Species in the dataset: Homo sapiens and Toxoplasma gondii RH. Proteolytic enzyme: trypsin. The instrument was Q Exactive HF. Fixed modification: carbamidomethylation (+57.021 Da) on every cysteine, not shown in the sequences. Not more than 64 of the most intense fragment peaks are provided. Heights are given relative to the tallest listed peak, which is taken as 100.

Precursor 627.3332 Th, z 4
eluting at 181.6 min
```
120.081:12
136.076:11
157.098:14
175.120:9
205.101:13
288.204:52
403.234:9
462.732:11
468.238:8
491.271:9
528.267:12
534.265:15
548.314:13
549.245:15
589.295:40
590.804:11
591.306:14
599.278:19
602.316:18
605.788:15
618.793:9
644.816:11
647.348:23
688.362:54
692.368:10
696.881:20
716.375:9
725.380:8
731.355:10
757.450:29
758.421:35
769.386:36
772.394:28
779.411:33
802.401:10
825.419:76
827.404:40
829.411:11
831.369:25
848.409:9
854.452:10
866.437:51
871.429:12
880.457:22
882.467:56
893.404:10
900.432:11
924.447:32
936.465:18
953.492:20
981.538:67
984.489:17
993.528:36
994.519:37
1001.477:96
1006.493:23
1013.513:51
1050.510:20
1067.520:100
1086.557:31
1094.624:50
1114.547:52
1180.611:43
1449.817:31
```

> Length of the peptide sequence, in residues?
A total of 22 residues.

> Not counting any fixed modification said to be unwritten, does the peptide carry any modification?
No reportable modification.

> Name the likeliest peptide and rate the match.
1. TMTERPDIGIVLINQHVADDIR, 99%

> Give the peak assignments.
y1 = 175.120; a2 = 205.101; y2 = 288.204; y3 = 403.234; y8-H2O²⁺ = 468.238; y9²⁺ = 534.265; y5 = 589.295; y10²⁺ = 590.804; y10²⁺+i = 591.306; y11²⁺ = 647.348; y6 = 688.362; y12²⁺ = 696.881; y7 = 825.419; b7 = 831.369; y8-NH3 = 936.465; y8 = 953.492; b9 = 1001.477; y9-NH3 = 1050.510; y9 = 1067.520; a10 = 1086.557; b10 = 1114.547; y10 = 1180.611

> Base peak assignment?
m/z: 1067.520 | Ion: y9 | Description: the last 9 residues (NQHVADDIR), charge 1+

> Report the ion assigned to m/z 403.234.
It is y3 at m/z 403.234: the last 3 residues (DIR), charge 1+.

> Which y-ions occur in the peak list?
y1, y2, y3, y5, y6, y7, y8, y9, y10, y11 and y12.

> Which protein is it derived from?
Vacuolar atp synthase subunit f (TGVEG_310960, A0A125YI42, Toxoplasma gondii), residues 129 to 150; the same sequence is also encoded elsewhere (other genes: 1).